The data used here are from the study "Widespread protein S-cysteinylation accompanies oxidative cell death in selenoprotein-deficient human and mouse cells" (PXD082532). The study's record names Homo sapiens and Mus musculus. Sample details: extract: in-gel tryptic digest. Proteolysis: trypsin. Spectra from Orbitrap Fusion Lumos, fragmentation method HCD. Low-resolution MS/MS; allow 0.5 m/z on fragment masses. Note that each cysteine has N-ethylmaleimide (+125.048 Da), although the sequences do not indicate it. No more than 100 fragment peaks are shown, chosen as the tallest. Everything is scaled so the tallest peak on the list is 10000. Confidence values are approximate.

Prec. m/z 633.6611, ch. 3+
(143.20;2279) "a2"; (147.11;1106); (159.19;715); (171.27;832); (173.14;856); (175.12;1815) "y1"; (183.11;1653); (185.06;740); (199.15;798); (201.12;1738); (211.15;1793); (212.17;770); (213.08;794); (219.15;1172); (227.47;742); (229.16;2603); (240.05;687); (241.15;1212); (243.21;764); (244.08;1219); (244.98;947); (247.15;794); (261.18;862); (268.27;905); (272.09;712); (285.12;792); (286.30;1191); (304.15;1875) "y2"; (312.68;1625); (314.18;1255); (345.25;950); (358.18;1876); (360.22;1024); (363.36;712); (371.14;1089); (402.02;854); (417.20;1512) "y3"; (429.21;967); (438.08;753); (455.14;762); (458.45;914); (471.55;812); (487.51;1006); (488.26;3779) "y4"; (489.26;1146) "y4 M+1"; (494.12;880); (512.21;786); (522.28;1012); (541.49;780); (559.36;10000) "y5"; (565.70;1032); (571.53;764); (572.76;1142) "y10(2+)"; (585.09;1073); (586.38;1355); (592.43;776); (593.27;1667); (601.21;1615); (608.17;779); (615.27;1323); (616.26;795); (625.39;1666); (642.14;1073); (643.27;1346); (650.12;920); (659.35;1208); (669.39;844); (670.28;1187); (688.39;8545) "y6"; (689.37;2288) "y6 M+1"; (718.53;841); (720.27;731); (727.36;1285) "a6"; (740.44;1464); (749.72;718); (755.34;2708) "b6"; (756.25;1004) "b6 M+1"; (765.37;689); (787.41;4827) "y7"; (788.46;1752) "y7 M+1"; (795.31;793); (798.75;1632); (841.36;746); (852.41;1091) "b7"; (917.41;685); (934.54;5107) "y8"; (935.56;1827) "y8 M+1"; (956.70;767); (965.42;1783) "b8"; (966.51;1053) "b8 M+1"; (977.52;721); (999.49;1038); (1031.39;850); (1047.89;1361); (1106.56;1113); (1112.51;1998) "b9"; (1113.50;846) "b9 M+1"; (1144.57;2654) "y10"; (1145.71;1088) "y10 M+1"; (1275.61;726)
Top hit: GIDQCIPLFVEAALER [very high]
Modifications: only the fixed ones | Molecular formula: C85H135N21O26S | Intensity explained: 45% | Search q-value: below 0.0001 | Residues whose order the peaks leave open: G1-I6